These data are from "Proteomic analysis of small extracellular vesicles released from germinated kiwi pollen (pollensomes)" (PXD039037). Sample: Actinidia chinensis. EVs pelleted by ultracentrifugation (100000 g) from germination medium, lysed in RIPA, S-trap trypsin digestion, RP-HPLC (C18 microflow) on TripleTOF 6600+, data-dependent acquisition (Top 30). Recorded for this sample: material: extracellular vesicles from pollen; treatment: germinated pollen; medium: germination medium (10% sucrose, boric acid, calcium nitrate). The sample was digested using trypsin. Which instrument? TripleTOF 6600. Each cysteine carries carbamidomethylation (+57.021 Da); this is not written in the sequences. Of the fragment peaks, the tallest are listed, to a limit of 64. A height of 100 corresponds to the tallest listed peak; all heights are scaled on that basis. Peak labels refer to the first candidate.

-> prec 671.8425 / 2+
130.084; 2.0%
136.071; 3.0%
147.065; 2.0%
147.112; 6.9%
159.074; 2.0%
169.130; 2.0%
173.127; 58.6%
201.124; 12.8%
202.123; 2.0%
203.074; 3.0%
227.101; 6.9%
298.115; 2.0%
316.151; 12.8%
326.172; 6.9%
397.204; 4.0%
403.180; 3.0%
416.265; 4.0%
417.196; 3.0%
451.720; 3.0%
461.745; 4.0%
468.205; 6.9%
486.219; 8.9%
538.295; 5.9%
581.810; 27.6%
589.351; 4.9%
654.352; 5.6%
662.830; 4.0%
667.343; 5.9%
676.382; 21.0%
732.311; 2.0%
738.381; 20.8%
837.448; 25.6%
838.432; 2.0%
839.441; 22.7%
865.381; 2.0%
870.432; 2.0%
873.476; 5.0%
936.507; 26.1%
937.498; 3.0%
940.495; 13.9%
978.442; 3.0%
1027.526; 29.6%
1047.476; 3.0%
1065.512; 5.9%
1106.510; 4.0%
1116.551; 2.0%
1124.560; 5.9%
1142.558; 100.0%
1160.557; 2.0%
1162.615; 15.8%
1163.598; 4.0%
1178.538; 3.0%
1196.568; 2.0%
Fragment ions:
* 147.112 = y1 +K
* 589.351 = y5
* 676.382 = y6 +S
* 839.441 = y7 +Y
* 940.495 = y8 +T
* 1027.526 = y9 +S
* 1142.558 = y10 +D
* 201.124 = b2 +SI
* 316.151 = b3 +D
* 403.180 = b4 +S
* 1196.568 = b11
* 130.084 = y1-NH3
* 461.745 = y8-H2O^2
* 1124.560 = y10-H2O
* 486.219 = b5-H2O
* 1178.538 = b11-H2O
* 173.127 = a2
* 662.830 = precursor-H2O^2
* 417.196 = int. IDST
Candidate: SIDSTYSSELLK 99%
Mods: none; Chemical formula: C58H95N13O23; Precursor error: +3.0 ppm; Intensity explained: 59%; Protein: Endoglucanase (CEY00_Acc04560, A0A2R6RMK2); Position in protein: 218-229; Organism: Actinidia chinensis